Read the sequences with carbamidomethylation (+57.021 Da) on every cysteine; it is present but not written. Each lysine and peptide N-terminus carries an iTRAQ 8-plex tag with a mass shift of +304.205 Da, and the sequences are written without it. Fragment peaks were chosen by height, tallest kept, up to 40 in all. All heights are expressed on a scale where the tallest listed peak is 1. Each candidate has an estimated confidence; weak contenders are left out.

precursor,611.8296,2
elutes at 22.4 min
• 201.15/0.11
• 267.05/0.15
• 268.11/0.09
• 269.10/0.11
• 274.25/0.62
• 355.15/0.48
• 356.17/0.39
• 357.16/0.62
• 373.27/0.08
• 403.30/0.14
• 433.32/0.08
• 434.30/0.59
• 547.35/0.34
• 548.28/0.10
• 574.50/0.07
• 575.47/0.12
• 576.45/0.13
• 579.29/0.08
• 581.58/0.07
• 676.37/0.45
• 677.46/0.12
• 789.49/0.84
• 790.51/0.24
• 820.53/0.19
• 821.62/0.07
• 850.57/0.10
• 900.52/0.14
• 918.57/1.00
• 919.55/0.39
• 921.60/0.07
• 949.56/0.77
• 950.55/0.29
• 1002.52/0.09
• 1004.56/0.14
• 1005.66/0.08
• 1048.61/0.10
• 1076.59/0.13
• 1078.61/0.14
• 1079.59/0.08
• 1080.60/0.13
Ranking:
1) ELGSEEVR [98%]
Modifications: only the fixed ones; Calculated mass: 1221.6508 Da; Precursor mass error: -5.0 ppm; Explained intensity: 51%; Bond coverage: 5 of 7; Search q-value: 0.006; Observed mass: 1221.645 Da
Identified fragments: 274.25 (y2), 403.30 (y3), 676.37 (y6), 789.49 (y7), 434.30 (b1), 547.35 (b2), 820.53 (b5), 949.56 (b6), 1048.61 (b7), 576.45 (a3), 921.60 (a6), 548.28 (b2 13C), 677.46 (y6 13C), 790.51 (y7 13C), 821.62 (b5 13C), 950.55 (b6 13C)

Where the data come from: The sample under study is from Rattus rattus. Sample details: material: INS-1E insulinoma cells; strain: INS-1E. Digestion was done with trypsin. For these measurements the instrument was LTQ Orbitrap Velos and fragmentation was done by CID. Expect fragment mass errors of up to 0.5 m/z.